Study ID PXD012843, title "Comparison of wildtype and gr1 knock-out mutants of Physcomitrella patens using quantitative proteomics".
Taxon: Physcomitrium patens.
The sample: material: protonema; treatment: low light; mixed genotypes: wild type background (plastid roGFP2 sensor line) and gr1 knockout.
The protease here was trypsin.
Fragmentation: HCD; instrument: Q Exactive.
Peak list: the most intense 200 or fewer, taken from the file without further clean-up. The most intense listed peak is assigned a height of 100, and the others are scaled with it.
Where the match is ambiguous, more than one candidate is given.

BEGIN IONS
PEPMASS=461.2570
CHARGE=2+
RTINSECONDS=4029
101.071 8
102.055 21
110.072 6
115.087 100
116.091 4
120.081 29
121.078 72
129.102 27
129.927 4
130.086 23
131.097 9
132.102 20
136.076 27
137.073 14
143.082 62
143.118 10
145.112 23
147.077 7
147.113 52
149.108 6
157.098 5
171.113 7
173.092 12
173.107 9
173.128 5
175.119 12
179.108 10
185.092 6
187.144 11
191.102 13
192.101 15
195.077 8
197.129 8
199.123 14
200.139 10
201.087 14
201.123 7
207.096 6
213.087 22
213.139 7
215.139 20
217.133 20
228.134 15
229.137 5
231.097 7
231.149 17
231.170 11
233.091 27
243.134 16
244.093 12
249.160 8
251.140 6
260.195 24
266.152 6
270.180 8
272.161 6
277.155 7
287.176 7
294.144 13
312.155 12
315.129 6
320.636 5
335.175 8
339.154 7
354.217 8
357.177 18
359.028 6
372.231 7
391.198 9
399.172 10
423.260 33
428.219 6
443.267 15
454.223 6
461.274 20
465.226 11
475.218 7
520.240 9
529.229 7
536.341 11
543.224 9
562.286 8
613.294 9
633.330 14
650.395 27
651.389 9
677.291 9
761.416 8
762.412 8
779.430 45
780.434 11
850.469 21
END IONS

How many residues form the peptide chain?
A total of 8 residues.

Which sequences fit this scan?
AAENIYIK (99%)

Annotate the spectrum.
102.055 immonium E | 115.087 a2+ | 116.091 a2+ isotope | 129.102 y1-H2O+ | 130.086 y1-NH3+ | 136.076 immonium Y | 143.082 b2+ | 147.113 y1+ | 260.195 y2+ | 315.129 int. AEN | 357.177 int. ENI | 391.198 int. NIY | 423.260 y3+ | 520.240 int. ENIY | 536.341 y4+ | 650.395 y5+ | 761.416 y6-H2O+ | 762.412 y6-H2O+ isotope | 779.430 y6+ | 780.434 y6+ isotope | 850.469 y7+

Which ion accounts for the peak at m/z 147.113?
The ion y1+ accounts for m/z 147.113: the last residue (K), charge 1+.

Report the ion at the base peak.
m/z 115.087, ion a2+, the first 2 residues (AA), charge 1+, minus CO.

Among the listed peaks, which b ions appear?
b2.